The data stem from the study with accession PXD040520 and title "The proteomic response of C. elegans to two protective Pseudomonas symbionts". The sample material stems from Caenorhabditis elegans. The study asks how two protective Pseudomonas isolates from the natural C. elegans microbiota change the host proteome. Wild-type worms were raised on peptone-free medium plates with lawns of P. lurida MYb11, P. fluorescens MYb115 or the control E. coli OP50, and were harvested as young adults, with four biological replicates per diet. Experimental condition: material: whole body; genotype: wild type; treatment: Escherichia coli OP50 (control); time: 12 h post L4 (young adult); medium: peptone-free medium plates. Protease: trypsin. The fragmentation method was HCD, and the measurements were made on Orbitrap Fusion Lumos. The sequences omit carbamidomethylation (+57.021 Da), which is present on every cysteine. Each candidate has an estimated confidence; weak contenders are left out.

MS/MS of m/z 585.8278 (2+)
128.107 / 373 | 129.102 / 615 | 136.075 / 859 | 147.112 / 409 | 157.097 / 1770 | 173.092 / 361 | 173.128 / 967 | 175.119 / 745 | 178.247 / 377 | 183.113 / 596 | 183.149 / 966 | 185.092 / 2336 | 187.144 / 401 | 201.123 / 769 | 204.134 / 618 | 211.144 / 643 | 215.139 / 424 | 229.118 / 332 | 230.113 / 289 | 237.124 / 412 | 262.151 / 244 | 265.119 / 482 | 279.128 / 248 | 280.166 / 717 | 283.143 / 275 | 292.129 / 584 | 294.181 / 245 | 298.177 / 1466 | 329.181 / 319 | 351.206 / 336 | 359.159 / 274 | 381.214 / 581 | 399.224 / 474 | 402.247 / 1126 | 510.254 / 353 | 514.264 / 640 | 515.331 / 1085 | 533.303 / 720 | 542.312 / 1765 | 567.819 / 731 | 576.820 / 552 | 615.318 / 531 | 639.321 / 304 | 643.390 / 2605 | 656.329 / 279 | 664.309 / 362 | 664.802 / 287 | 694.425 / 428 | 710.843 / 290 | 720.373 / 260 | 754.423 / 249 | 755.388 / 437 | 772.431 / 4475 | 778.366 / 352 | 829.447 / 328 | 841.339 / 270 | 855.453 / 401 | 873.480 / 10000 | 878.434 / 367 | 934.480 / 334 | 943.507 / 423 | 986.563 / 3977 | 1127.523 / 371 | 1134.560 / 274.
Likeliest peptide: SPLTEQIQVR
Probability: 0.99
Mods: none
Elemental formula: C50H87N15O17
Calculated monoisotopic mass: 1169.6404 Da
From protein: Spectrin beta chain (unc-70, E0AHA7)
Residues: 1722-1731
Observed mass: 1169.641 Da
Order taken from the database: Q8-V9
Assignments: 157.10 is a(2), 175.12 is y(1), 183.15 is int PL-CO, 185.09 is b(2), 187.14 is int LT-CO, 211.14 is int PL, 215.14 is int LT, 280.17 is b(3)-H2O, 298.18 is b(3), 359.16 is int TEQ, 381.21 is b(4)-H2O, 399.22 is b(4), 402.25 is y(3), 510.25 is b(5)-H2O, 515.33 is y(4), 533.30 is y(9)-H2O^2, 542.31 is y(9)^2, 576.82 is prec-H2O^2, 643.39 is y(5), 656.33 is b(6), 754.42 is y(6)-H2O, 772.43 is y(6), 873.48 is y(7), 986.56 is y(8)